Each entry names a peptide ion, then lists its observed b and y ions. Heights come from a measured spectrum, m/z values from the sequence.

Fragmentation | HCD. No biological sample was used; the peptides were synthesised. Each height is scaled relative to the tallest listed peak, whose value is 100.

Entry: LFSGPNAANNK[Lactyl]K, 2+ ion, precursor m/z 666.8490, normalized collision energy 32
147.113(51) (y1);
261.160(56) (b2);
347.229(16) (y2);
348.192(14) (b3);
405.213(17) (b4);
416.220(2) (y7²⁺);
461.272(9) (y3);
464.746(100) (y8²⁺);
493.257(17) (y9²⁺);
536.773(21) (y10²⁺);
575.315(50) (y4);
646.352(51) (y5);
687.346(2) (b7);
717.389(60) (y6);
758.383(1) (b8);
831.432(14) (y7);
928.485(62) (y8);
985.506(30) (y9);
1072.538(77) (y10);
1219.607(5) (y11)

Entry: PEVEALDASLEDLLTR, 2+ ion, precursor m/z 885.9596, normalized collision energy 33
175.119(45) (y1);
227.103(100) (b2);
276.167(5) (y2);
326.171(43) (b3);
389.251(4) (y3);
455.214(27) (b4);
502.335(31) (y4);
526.251(24) (b5);
617.362(14) (y5);
639.335(4) (b6);
746.404(19) (y6);
754.362(8) (b7);
859.488(16) (y7);
946.520(39) (y8);
1017.557(60) (y9);
1132.584(87) (y10);
1245.668(60) (y11);
1316.706(59) (y12);
1445.748(37) (y13);
1544.817(29) (y14);
1673.859(6) (y15)

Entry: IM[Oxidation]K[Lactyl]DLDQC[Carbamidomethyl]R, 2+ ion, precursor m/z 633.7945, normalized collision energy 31
175.119(6) (y1);
261.127(5) (b2);
461.243(2) (b3);
503.735(1) (y7²⁺);
576.270(1) (b4);
689.354(1) (b5);
691.319(100) (y5);
806.346(1) (y6);
1153.498(1) (y8)

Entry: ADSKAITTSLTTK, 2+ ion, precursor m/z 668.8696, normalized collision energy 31
147.113(26) (y1);
187.071(3) (b2);
248.160(10) (y2);
274.103(2) (b3);
349.208(20) (y3);
462.292(9) (y4);
545.293(1) (b11²⁺);
549.324(15) (y5);
586.320(7) (b6);
633.351(2) (y12²⁺);
650.372(24) (y6);
687.367(2) (b7);
751.420(100) (y7);
864.504(65) (y8);
935.541(75) (y9)

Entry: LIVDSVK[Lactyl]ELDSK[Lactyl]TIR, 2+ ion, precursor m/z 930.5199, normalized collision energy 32
175.119(26) (y1);
227.175(100) (b2);
288.203(10) (y2);
326.244(11) (b3);
389.251(21) (y3);
441.271(10) (b4);
517.280(2) (y8²⁺);
528.303(18) (b5);
589.367(8) (y4);
617.338(11) (y9²⁺);
627.371(5) (b6);
666.872(5) (y10²⁺);
676.399(39) (y5);
791.426(36) (y6);
817.436(1) (y13²⁺);
827.487(3) (b7);
843.464(2) (b14²⁺);
904.510(39) (y7);
956.530(6) (b8);
1033.552(75) (y8);
1233.668(86) (y9);
1271.673(1) (b11);
1332.737(21) (y10);
1419.769(22) (y11);
1534.796(33) (y12);
1633.864(13) (y13)

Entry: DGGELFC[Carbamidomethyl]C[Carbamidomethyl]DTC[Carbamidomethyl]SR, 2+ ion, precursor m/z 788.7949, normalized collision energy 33
173.056(16) (b2);
175.119(17) (y1);
230.077(36) (b3);
262.151(8) (y2);
359.120(44) (b4);
422.182(9) (y3);
472.204(12) (b5);
479.662(7) (y7²⁺);
523.229(35) (y4);
553.197(2) (y8²⁺);
619.272(2) (b6);
638.256(18) (y5);
798.287(41) (y6);
958.318(100) (y7);
1105.386(95) (y8);
1218.470(35) (y9)

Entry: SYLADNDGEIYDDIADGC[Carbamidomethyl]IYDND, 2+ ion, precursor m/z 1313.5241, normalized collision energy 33
134.045(8) (y1);
248.088(85) (y2);
251.103(100) (b2);
363.115(25) (y3);
364.187(61) (b3);
435.224(24) (b4);
526.178(39) (y4);
550.251(13) (b5);
779.321(26) (b7);
965.385(33) (b9);
1078.469(23) (b10);
1471.586(15) (b13)

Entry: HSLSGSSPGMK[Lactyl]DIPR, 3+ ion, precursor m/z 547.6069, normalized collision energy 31
175.119(74) (y1);
225.098(11) (b2);
272.172(62) (y2);
338.182(7) (b3);
350.703(5) (y5²⁺);
377.180(18) (b8²⁺);
385.256(38) (y3);
405.691(1) (b9²⁺);
416.223(19) (y6²⁺);
482.236(14) (b5);
493.260(100) (y8²⁺);
536.776(5) (y9²⁺);
569.268(26) (b6);
571.269(2) (b11²⁺);
652.319(2) (y12²⁺);
656.300(14) (b7);
685.324(3) (b13²⁺);
700.399(42) (y5);
810.374(24) (b9);
831.439(16) (y6);
888.461(42) (y7);
941.415(1) (b10);
985.514(32) (y8);
1256.558(5) (b12)

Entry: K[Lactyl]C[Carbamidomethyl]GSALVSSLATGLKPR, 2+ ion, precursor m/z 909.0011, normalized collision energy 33
175.119(23) (y1);
272.172(20) (y2);
400.267(12) (y3);
418.175(29) (b3);
570.372(13) (y5);
671.420(19) (y6);
728.928(5) (y15²⁺);
742.457(17) (y7);
855.541(13) (y8);
942.573(24) (y9);
1029.605(100) (y10);
1128.674(67) (y11);
1241.758(45) (y12);
1312.795(21) (y13);
1399.827(16) (y14);
1456.848(46) (y15)

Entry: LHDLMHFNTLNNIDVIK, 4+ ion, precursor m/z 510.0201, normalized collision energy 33
147.113(71) (y1);
251.150(76) (b2);
260.197(44) (y2);
359.265(18) (y3);
366.177(22) (b3);
374.184(11) (b6²⁺);
474.292(100) (y4);
504.740(51) (b8²⁺);
555.263(76) (b9²⁺);
587.376(19) (y5);
668.827(24) (b11²⁺);
701.419(17) (y6);
815.462(18) (y7)

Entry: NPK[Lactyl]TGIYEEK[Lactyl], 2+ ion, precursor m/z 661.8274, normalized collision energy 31
212.103(12) (b2);
377.187(13) (y5²⁺);
412.219(31) (b3);
477.219(25) (y3);
513.267(10) (b4);
552.764(3) (b9²⁺);
556.280(6) (y8²⁺);
604.806(100) (y9²⁺);
640.282(34) (y4);
683.372(6) (b6);
753.367(21) (y5);
810.388(69) (y6);
846.436(1) (b7);
911.436(86) (y7);
1111.552(38) (y8);
1208.604(2) (y9)

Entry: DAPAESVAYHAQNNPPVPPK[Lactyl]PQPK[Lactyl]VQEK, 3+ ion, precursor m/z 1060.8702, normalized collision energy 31
147.113(1) (y1);
276.155(3) (y2);
284.124(1) (b3);
355.161(1) (b4);
404.214(2) (y3);
484.204(5) (b5);
503.282(2) (y4);
513.285(4) (y8²⁺);
521.235(3) (b10²⁺);
613.343(2) (y9²⁺);
661.869(4) (y10²⁺);
710.396(100) (y11²⁺);
734.826(1) (b14²⁺);
783.353(3) (b15²⁺);
800.451(8) (y6);
831.879(5) (b16²⁺);
856.983(15) (y14²⁺);
881.413(1) (b17²⁺);
904.405(1) (b9);
928.510(1) (y7);
1025.563(11) (y8);
1112.501(1) (b11);
1220.635(2) (y20²⁺);
1240.559(1) (b12);
1305.687(1) (y22²⁺);
1322.731(1) (y10);
1354.602(1) (b13);
1419.784(11) (y11);
1468.645(8) (b14);
1518.853(1) (y12);
1615.905(1) (y13);
1761.819(3) (b17)